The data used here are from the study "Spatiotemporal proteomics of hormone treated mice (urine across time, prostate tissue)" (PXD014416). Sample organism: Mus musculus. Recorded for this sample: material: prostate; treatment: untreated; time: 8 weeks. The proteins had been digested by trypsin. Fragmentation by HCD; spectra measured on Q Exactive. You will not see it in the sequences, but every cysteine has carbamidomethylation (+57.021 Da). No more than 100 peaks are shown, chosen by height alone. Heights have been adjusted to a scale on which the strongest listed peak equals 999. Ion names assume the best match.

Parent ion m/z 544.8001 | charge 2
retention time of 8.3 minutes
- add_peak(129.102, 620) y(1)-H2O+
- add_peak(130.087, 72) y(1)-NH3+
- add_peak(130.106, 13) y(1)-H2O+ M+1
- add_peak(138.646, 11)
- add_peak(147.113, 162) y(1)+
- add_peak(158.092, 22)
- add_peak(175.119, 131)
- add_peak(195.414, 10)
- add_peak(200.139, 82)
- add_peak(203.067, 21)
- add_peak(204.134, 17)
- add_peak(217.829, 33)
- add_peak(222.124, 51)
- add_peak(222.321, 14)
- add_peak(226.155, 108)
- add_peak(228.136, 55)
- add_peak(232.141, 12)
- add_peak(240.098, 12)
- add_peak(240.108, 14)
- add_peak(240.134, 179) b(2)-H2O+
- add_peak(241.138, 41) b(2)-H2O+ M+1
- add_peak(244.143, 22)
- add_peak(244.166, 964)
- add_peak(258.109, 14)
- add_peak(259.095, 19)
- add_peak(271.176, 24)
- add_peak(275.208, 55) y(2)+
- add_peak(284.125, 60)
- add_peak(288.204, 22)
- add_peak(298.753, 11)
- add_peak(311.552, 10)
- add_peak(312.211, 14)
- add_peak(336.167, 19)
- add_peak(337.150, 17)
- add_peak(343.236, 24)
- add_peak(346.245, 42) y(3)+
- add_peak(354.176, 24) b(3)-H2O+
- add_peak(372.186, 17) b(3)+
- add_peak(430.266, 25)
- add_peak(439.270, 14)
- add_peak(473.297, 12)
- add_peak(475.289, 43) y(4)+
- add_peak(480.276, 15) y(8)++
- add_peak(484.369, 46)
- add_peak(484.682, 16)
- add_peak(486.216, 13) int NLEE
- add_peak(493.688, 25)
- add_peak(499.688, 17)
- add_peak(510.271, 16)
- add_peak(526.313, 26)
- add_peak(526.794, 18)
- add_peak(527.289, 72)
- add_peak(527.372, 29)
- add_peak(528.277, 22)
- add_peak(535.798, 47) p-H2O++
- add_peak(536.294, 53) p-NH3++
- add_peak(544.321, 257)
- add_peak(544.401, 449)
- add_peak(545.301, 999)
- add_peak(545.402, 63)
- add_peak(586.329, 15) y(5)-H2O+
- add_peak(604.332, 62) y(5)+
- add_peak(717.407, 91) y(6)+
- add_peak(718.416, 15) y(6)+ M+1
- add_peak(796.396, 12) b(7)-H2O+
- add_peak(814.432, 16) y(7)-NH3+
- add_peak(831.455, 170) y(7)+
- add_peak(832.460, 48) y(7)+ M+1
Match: EKNLEEAKK
Estimated confidence: 0.99
Close rivals: none found
Mods: none
Elemental formula: C46H81N13O17
Calculated mass: 1087.5873 Da
Precursor error: -1.6 ppm
Share of listed intensity explained: 32%
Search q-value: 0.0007
Source protein: Asparagine--tRNA ligase, cytoplasmic (Nars1, Q8BP47)
Protein's organism: Mus musculus
Measured neutral mass: 1087.586 Da